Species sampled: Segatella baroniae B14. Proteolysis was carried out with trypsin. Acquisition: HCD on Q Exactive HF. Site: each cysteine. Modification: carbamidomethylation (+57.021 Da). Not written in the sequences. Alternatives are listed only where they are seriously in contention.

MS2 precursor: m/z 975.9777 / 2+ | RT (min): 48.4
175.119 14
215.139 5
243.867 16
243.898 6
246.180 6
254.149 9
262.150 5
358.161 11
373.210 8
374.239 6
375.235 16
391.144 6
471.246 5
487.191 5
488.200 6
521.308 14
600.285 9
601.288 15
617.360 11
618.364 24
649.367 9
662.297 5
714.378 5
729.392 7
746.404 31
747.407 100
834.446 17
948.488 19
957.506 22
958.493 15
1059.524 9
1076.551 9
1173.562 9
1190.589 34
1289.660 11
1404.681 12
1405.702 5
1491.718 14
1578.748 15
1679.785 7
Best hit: ASITSSDVNQNGQQFQVK
Confidence: 0.99
PTMs: none; Formula: C81H131N25O31; Monoisotopic mass: 1949.9443 Da; Matched intensity: 39%; Backbone bonds with an ion: 13 of 17; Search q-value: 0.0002; From protein: Putative lipoprotein (PBR_2736, D8DZ23); Residues: 56-73; Organism: Segatella baroniae
Ions assigned: 246.180 [y2]; 254.149 [b3-H2O]; 373.210 [b4]; 374.239 [y3]; 391.144 [internal-TSSD]; 521.308 [y4]; 649.367 [y5]; 662.297 [b7]; 834.446 [y7]; 948.488 [y8]; 1059.524 [y9-NH3]; 1076.551 [y9]; 1173.562 [y10-NH3]; 1190.589 [y10]; 1289.660 [y11]; 1404.681 [y12]; 1491.718 [y13]; 1578.748 [y14]; 1679.785 [y15]